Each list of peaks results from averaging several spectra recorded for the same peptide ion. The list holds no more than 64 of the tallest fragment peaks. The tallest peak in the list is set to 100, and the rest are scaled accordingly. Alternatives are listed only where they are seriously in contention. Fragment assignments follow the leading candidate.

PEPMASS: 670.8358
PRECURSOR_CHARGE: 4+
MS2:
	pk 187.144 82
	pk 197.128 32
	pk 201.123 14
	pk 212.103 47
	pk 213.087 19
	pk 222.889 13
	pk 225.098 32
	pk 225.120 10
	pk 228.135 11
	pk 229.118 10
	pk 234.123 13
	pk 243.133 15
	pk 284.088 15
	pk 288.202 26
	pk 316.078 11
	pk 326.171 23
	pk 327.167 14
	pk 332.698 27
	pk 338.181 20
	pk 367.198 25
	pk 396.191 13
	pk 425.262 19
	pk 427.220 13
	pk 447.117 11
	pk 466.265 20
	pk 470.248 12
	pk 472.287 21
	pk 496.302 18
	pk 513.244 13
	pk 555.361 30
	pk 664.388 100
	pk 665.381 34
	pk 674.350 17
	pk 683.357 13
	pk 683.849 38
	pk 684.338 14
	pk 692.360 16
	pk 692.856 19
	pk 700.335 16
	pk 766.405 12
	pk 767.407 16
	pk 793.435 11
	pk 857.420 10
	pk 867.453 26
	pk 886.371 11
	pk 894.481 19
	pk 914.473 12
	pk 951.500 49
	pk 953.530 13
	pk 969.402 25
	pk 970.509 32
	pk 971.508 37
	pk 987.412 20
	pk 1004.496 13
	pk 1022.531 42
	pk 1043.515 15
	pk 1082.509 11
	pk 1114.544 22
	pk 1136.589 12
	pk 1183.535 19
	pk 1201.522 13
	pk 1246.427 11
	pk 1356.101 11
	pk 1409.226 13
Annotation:
* 288.202 = y2
* 425.262 = y3
* 496.302 = y4
* 664.388 = y6
* 332.698 = y6 2+
* 793.435 = y7
* 894.481 = y8
* 951.500 = y9
* 1022.531 = y10
* 683.357 = y13 2+
* 225.098 = b2
* 338.181 = b3
* 674.350 = y13-H2O 2+
* 513.244 = int(HIN[Deamidated]F)
* 665.381 = y6 isotope
Possible identities: {"SHIN[Deamidated]FDDGTITIETIAGTEPAAHLR": "99%"}
Theoretical neutral mass: 2679.3140 Da; Bonds covered: 11 of 24

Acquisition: Sampled organism(s): Escherichia coli. Note that fragmentation was by HCD.